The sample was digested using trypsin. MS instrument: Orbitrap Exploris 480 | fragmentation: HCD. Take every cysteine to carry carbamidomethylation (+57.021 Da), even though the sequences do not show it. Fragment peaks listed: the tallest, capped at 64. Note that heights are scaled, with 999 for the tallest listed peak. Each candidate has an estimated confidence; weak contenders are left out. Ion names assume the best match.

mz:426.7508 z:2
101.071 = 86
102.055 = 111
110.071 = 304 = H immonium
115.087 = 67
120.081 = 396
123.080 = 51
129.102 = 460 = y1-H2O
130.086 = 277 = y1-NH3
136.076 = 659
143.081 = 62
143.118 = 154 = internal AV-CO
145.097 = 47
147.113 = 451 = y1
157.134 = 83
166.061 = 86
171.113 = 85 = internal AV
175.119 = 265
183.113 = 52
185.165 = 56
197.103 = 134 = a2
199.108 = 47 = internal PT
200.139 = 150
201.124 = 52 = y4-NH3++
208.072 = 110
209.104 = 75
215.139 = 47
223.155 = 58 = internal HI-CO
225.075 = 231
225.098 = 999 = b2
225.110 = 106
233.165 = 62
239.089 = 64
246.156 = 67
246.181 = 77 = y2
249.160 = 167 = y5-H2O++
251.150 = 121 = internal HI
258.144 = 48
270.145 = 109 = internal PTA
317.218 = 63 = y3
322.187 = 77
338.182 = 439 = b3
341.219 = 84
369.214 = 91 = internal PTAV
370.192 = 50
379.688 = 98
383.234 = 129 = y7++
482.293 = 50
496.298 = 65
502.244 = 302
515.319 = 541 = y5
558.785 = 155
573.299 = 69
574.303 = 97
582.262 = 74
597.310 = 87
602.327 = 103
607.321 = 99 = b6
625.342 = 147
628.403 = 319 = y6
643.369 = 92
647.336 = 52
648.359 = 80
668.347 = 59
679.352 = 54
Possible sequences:
1. SHIPTAVK (0.99)
Modified residues: none
Monoisotopic mass: 851.4865 Da
Precursor neutral mass: 851.487 Da
Peptide ends: one end was not made by the enzyme